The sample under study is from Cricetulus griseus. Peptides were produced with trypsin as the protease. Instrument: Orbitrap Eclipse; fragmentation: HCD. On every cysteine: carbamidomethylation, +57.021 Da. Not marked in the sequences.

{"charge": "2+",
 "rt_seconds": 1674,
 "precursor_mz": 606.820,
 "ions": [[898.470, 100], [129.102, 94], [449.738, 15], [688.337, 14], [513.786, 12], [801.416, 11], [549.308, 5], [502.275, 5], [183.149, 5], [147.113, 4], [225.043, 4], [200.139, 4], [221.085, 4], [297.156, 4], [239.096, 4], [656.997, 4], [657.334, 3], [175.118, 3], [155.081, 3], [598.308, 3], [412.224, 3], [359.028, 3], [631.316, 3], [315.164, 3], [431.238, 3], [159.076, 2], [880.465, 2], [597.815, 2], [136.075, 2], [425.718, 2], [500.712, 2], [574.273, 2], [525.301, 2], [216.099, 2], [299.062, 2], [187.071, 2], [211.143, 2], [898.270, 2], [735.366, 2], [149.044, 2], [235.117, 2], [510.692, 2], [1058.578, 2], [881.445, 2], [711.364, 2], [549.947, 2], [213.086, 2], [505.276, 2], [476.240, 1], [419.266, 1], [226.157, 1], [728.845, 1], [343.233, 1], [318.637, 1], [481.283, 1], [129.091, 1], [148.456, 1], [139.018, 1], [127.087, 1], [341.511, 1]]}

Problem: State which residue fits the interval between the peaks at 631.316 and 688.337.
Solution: The gap amounts to 57.021; the matching residue is glycine (G) at residue mass 57.021.

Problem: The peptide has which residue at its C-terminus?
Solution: R = arginine.

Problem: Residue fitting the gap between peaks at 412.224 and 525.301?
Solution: Observed difference: 113.077. Matching residue: leucine or isoleucine (L/I). Residue mass: 113.084.

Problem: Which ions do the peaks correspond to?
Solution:
175.12  y1+
431.24  y5+
502.28  y6+
631.32  y7+
688.34  y8+
801.42  y9+
898.47  y10+
449.74  y10++
513.79  y11++
549.31  y12++
187.07  b2+
315.16  b3+
412.22  b4+
525.30  b5+
711.36  b7+
880.47  y10-H2O+
881.45  y10-NH3+
505.28  y11-NH3++
297.16  b3-H2O+
159.08  a2+
597.82  p-H2O++
598.31  p-NH3++
183.15  PL-CO internal
200.14  AK internal
211.14  PL internal

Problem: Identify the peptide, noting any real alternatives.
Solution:
1) DAKPLGEAGAAGR | 99%

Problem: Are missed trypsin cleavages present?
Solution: The peptide contains none.

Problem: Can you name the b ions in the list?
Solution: b2, b3, b4, b5 and b7.